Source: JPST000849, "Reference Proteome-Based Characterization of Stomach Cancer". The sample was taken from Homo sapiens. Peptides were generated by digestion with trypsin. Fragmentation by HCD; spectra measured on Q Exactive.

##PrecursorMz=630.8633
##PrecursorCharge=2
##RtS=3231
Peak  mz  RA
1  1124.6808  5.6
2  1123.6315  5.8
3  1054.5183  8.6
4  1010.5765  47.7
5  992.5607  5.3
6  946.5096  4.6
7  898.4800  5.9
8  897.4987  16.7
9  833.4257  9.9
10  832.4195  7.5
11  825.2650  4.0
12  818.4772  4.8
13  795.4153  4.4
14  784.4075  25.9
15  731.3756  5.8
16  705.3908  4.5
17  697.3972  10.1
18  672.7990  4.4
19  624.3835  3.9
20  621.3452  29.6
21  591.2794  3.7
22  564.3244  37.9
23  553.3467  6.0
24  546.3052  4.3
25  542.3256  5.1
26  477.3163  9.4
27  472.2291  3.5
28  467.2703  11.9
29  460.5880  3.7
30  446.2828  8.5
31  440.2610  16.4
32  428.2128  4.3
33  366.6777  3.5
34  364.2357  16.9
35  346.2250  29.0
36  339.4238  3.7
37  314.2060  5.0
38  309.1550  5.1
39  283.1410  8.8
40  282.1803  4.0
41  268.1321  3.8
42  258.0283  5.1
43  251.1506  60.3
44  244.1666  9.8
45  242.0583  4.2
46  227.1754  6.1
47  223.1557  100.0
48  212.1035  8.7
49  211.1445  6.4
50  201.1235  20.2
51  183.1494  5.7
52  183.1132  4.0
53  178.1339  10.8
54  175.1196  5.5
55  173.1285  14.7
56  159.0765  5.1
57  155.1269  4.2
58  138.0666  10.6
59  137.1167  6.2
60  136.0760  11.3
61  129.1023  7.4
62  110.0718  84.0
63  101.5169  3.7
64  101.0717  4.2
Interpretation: HLLLYGPPGTGK[Label:13C(6)15N(2)]
Reliability: 95%
Other contenders: none
Modified residues: a heavy SILAC label on K12; Calculated mass: 1259.7118 Da; Explained intensity: 65%; Cleavages seen: 7 of 11
Peak assignments:
* 110.0718 = imm. H
* 136.0760 = imm. Y
* 137.1167 = y1-H2O+
* 155.1269 = y1+
* 159.0765 = GT internal
* 223.1557 = a2+
* 227.1754 = LL internal
* 251.1506 = b2+
* 309.1550 = GPPG internal
* 346.2250 = b3-H2O+
* 364.2357 = b3+
* 467.2703 = y5+
* 477.3163 = b4+
* 564.3244 = y6+
* 621.3452 = y7+
* 697.3972 = b6+
* 784.4075 = y8+
* 897.4987 = y9+
* 992.5607 = y10-H2O+
* 1010.5765 = y10+